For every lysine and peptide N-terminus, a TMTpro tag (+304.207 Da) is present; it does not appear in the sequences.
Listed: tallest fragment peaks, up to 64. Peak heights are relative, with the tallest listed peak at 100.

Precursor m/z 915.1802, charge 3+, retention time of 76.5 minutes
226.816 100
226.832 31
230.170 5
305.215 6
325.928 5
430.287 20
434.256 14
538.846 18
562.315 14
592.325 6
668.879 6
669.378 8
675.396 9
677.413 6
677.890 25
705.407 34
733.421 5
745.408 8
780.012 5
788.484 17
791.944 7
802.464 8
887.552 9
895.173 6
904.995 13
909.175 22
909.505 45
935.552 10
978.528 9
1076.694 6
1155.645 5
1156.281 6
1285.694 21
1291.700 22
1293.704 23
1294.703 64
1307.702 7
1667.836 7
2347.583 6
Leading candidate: EQIIFPEIDYDKVDRVR (prob. 99%)
Chemical formula: C112[13C]14H201N27[15N]4O36
Calculated monoisotopic mass: 2742.5202 Da
Precursor error: -0.5 ppm
Backbone bonds with an ion: 9 of 16
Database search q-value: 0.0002
Assigned peaks: {"305.215": "tag ion", "430.287": "y3", "434.256": "b1", "538.846": "y6++", "562.315": "b2", "668.879": "y8-H2O++", "669.378": "y8-NH3++", "675.396": "b3", "677.890": "y8++", "788.484": "b4", "791.944": "y10++", "904.995": "y12++", "909.175": "p-H2O+++", "909.505": "p-NH3+++", "935.552": "b5", "978.528": "y13++", "1076.694": "y6", "1155.645": "y16++", "1667.836": "b11"}

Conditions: The enzyme used for digestion was trypsin. MS/MS acquired on Orbitrap Fusion Lumos.